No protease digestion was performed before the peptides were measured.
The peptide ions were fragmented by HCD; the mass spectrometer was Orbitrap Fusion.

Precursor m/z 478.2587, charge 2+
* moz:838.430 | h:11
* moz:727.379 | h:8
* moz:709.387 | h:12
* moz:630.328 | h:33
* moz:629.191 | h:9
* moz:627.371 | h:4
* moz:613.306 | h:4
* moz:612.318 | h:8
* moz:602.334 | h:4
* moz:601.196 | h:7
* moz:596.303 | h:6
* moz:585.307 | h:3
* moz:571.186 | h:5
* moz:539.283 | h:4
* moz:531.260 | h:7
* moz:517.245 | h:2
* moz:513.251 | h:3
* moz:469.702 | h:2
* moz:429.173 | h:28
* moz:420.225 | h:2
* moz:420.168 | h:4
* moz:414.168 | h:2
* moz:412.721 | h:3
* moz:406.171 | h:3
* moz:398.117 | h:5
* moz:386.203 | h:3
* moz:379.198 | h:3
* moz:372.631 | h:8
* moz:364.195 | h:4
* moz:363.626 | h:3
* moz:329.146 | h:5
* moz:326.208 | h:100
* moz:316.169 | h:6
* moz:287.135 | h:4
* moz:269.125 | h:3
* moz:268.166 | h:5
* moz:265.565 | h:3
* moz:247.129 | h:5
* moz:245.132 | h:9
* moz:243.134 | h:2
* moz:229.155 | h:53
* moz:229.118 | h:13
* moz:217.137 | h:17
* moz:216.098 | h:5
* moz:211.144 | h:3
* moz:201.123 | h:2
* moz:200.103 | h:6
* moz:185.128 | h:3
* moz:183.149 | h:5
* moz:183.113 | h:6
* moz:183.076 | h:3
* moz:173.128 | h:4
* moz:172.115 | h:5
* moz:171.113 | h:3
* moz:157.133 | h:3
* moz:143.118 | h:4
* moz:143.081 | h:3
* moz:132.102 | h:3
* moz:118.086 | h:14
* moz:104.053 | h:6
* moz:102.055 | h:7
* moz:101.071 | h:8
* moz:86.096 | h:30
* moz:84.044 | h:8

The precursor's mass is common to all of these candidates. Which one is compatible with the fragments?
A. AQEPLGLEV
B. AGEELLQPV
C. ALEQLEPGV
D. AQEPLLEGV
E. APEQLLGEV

It is A, AQEPLGLEV.

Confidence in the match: 99%
Peak identities:
m/z 84.044: immonium E-H2O
m/z 86.096: immonium L/I
m/z 101.071: immonium Q
m/z 102.055: immonium E
m/z 118.086: y1
m/z 183.076: b2-NH3
m/z 200.103: b2
m/z 229.118: y2-H2O
m/z 247.129: y2
m/z 268.166: internal-PLG
m/z 329.146: b3
m/z 539.283: b5
m/z 596.303: b6
m/z 627.371: y6
m/z 709.387: b7
m/z 838.430: b8